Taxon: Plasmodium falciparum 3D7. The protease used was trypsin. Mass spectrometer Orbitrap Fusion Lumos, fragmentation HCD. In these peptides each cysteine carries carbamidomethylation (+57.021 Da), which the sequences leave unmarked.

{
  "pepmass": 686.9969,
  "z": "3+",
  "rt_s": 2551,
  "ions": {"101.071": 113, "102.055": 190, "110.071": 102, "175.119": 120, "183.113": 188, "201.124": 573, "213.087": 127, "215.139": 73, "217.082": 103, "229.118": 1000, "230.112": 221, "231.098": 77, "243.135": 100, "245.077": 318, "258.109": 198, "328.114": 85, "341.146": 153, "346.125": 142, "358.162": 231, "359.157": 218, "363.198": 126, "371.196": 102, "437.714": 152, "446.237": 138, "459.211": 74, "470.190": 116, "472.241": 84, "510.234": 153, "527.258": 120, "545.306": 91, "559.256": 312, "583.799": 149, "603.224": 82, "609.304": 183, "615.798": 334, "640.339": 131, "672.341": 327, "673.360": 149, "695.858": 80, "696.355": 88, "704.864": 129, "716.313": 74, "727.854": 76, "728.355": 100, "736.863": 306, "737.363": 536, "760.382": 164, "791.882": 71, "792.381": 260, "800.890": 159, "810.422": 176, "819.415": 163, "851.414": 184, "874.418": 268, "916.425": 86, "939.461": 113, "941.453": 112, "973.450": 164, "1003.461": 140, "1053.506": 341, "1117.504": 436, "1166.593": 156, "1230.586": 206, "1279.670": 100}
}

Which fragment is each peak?
y1 +R = 175.12 | y3 +ST = 363.20 | y4 +M(ox) = 510.23 | y5 +V = 609.30 | y6 +Q = 737.36 | y7 +H = 874.42 | y7++ = 437.71 | y8 +E = 1003.46 | y9 +N = 1117.50 | y9++ = 559.26 | y10 +I = 1230.59 | y10++ = 615.80 | y11++ +L = 672.34 | y12++ +E = 736.86 | y13++ +Q = 800.89 | y14++ +T = 851.41 | y16++ +DE = 973.45 | b2 +LD = 229.12 | b3 +E = 358.16 | b4 +T = 459.21 | b6 +QE = 716.31 | y4-CH4SO = 446.24 | y5-CH4SO = 545.31 | y6-CH4SO = 673.36 | y7-CH4SO = 810.42 | y8-CH4SO = 939.46 | y9-CH4SO = 1053.51 | y9-CH4SO++ = 527.26 | y10-CH4SO = 1166.59 | y10-CH4SO++ = 583.80 | y11-CH4SO = 1279.67 | y11-CH4SO++ = 640.34 | y12-CH4SO++ = 704.86 | y12-H2O++ = 727.85 | y12-NH3++ = 728.36 | y13-H2O++ = 791.88 | y13-NH3++ = 792.38 | y14-CH4SO++ = 819.42 | y16-CH4SO++ = 941.45 | a2 = 201.12 | int(ET-H2O) = 213.09 | int(EL-CO) = 215.14 | int(DE-CO) = 217.08 | int(TQ) = 230.11 | int(ET) = 231.10 | int(EL) = 243.14 | int(DE) = 245.08 | int(QE) = 258.11 | int(DET-H2O) = 328.11 | int(ETQ-H2O) = 341.15 | int(DET) = 346.13 | int(ETQ) = 359.16 | int(QEL) = 371.20 | int(TQEL) = 472.24 | immonium Q = 101.07 | immonium E = 102.06 | immonium H = 110.07

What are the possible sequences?
LDETQELINEHQVM(ox)STR (99%)

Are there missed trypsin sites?
No site was missed.